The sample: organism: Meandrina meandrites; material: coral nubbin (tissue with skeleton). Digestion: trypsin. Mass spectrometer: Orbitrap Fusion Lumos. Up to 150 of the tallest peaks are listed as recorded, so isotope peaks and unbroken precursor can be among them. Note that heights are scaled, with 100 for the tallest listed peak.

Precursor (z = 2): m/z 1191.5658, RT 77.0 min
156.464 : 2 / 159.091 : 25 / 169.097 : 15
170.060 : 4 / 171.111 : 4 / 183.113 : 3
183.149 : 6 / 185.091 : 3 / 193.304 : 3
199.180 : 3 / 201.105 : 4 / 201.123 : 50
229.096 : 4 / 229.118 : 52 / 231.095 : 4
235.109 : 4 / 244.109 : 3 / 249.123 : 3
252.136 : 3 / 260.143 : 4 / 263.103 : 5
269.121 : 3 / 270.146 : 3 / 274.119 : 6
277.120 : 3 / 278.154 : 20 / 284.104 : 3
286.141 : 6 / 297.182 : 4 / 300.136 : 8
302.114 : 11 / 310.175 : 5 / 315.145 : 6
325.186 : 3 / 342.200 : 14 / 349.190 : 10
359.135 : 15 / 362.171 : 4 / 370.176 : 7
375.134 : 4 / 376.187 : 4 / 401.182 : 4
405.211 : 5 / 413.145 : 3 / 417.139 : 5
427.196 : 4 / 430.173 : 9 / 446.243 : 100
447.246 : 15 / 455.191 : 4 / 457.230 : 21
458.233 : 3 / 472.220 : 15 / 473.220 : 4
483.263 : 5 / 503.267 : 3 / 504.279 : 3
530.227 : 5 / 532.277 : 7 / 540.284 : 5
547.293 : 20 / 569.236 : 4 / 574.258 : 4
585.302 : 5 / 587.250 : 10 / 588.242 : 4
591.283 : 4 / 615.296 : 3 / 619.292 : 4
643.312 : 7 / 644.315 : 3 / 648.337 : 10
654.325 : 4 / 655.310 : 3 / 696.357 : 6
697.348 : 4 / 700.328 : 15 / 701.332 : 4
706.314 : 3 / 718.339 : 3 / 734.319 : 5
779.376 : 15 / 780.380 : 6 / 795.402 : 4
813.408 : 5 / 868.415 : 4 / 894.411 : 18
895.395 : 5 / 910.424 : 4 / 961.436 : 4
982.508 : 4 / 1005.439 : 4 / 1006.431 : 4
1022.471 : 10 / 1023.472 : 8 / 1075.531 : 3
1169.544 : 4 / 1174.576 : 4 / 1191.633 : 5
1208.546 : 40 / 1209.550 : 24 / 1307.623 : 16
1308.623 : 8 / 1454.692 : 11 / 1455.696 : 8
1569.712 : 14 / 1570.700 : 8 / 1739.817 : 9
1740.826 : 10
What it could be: no confident match
Measured neutral mass: 2381.117 Da